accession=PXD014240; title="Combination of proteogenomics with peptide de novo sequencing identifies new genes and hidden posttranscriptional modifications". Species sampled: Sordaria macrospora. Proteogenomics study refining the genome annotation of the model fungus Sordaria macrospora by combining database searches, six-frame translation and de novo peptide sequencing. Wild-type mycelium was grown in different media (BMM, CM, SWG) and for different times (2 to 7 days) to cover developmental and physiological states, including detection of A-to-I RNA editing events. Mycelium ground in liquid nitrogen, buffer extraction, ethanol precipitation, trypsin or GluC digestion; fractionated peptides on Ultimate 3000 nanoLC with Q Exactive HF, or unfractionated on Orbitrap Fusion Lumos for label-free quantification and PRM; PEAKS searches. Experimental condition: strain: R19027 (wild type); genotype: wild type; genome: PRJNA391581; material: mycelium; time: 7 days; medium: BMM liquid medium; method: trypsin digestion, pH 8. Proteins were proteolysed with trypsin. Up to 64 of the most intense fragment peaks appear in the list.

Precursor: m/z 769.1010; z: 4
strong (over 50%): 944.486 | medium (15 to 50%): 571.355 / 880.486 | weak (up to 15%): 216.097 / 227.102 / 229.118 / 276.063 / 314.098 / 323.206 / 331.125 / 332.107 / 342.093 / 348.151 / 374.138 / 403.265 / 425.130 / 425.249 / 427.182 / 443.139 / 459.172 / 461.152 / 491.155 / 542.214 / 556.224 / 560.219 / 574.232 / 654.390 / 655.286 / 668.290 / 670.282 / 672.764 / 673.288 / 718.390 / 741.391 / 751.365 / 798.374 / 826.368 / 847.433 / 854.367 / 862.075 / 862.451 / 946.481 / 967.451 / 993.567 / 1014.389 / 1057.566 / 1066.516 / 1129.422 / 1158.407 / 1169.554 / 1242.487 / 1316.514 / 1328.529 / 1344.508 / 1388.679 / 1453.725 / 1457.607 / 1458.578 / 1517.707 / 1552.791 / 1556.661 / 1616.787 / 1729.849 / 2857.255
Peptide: SQDC[+57.0215]PPKDDDWLVEDDTLPEM[+15.9949]PAGAKK
Confidence: 99%
Modified residues: carbamidomethylation on C4 and oxidation on M21
Molecular formula: C130H201N33O49S2
Precursor mass error: +1.8 ppm
Explained intensity: 72%
Bond coverage: 13 of 26
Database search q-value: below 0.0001
Protein match: 1,3-beta-glucanosyltransferase (SMACR_00788, A0A8S9A0L5)
Position in protein: 351-377
Neutral mass: 3072.375 Da
Ion assignments:
- 216.097: b2
- 227.102: int. PE
- 229.118: int. VE
- 276.063: int. DC[+57.0215]
- 314.098: b3-NH3
- 323.206: int. PPK
- 331.125: b3
- 332.107: int. DDT
- 374.138: int. PEM[+15.9949]
- 403.265: y4
- 425.249: int. PAGAK
- 459.172: int. VEDD
- 461.152: int. EDDT
- 491.155: b4
- 571.355: y6
- 654.390: y7-CH4SO
- 668.290: int. PPKDDD
- 672.764: b11 2+
- 718.390: y7
- 847.433: y8
- 880.486: y9-CH4SO
- 944.486: y9
- 993.567: y10-CH4SO
- 1057.566: y10
- 1316.514: a11
- 1344.508: b11
- 1388.679: y13
- 1457.607: b12
- 1517.707: y14
- 1552.791: y15-CH4SO
- 1556.661: b13
- 1616.787: y15
- 1729.849: y16